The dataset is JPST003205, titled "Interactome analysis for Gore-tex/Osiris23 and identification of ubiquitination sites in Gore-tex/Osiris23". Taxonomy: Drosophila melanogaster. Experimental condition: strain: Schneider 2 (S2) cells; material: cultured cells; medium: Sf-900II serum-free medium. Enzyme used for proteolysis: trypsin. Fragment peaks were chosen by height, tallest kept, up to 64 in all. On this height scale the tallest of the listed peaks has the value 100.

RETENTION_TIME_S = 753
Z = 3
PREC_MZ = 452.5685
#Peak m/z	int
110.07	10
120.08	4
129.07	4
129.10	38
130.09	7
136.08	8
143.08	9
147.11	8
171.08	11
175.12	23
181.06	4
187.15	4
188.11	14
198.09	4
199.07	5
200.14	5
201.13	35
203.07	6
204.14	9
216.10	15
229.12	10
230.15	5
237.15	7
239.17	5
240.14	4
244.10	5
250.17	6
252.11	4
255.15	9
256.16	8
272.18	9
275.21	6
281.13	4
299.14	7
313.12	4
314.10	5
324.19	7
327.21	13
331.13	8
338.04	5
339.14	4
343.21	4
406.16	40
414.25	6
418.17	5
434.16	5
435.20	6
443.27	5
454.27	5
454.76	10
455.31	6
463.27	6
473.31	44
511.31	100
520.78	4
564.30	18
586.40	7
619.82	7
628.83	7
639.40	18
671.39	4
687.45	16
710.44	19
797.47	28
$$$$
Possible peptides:
1. VESDQSAKPAAPR	very strong
Elemental formula: C56H94N18O21 | Calculated monoisotopic mass: 1354.6841 Da | Precursor mass error: -0.3 ppm | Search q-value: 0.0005
Annotated peaks:
| m/z | ion |
|---|---|
| 143.08 | int. AA |
| 175.12 | y1 |
| 188.11 | int. QS-CO |
| 198.09 | int. QS-H2O |
| 200.14 | int. AK |
| 201.13 | a2 |
| 203.07 | int. SD |
| 216.10 | int. QS |
| 229.12 | b2 |
| 240.14 | int. PAA |
| 244.10 | int. DQ |
| 255.15 | y2-NH3 |
| 256.16 | y5^2 |
| 272.18 | y2 |
| 313.12 | int. SDQ-H2O |
| 331.13 | int. SDQ |
| 343.21 | y3 |
| 414.25 | y4 |
| 454.27 | y9-H2O^2 |
| 454.76 | y9-NH3^2 |
| 463.27 | y9^2 |
| 511.31 | y5 |
| 520.78 | y10^2 |
| 564.30 | y11^2 |
| 619.82 | y12-H2O^2 |
| 628.83 | y12^2 |
| 639.40 | y6 |
| 710.44 | y7 |
| 797.47 | y8 |